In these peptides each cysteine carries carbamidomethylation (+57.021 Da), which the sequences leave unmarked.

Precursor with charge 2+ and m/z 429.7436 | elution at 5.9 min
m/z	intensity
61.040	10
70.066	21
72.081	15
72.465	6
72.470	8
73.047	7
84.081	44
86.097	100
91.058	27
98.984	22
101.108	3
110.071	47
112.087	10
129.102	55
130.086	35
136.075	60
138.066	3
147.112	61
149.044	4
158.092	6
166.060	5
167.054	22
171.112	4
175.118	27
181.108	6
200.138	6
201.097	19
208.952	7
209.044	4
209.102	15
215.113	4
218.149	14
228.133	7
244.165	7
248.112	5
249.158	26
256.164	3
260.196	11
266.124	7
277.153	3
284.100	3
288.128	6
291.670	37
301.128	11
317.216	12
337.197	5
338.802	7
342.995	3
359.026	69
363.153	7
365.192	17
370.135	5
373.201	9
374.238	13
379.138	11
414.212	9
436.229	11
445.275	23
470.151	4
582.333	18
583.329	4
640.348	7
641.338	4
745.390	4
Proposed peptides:
  LYHAGVAK	high
Molecular formula: C40H63N11O10
Calculated mass: 857.4759 Da
Mass error: -3.8 ppm
Matched intensity: 63%
Bond coverage: 7 of 7
Source protein: Small ribosomal subunit protein uS3 (rpsC, A0A0K2G9M2)
Position in protein: 46-53
Organism: Nitrospira moscoviensis
Peaks accounted for:
  72.08 V immonium
  84.08 K-NH3 immonium
  86.10 L/I immonium
  101.11 K immonium
  110.07 H immonium
  129.10 y1-H2O
  130.09 y1-NH3
  136.08 Y immonium
  147.11 y1
  171.11 VA internal
  181.11 HA-CO internal
  200.14 y2-H2O
  209.10 HA internal
  218.15 y2
  228.13 AGV internal
  249.16 a2
  266.12 HAG internal
  277.15 b2
  291.67 y6^2+
  301.13 YH internal
  317.22 y3
  365.19 HAGV internal
  373.20 y7^2+
  374.24 y4
  414.21 b3
  445.28 y5
  582.33 y6
  641.34 b6
  745.39 y7

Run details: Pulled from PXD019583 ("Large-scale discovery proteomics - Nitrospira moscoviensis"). organism=Nitrospira moscoviensis. Recorded for this sample: run type: fraction series; strain: M-1; genome: NZ_CP011801.1; material: cells; medium: NOB mineral salts medium with nitrite; setting: membrane bioreactor, steady state; extract: soluble protein fraction, high pH reversed-phase fractionated; fraction: high pH fraction 3. Proteolytic enzyme: trypsin. Measurements were performed with Q Exactive as the instrument.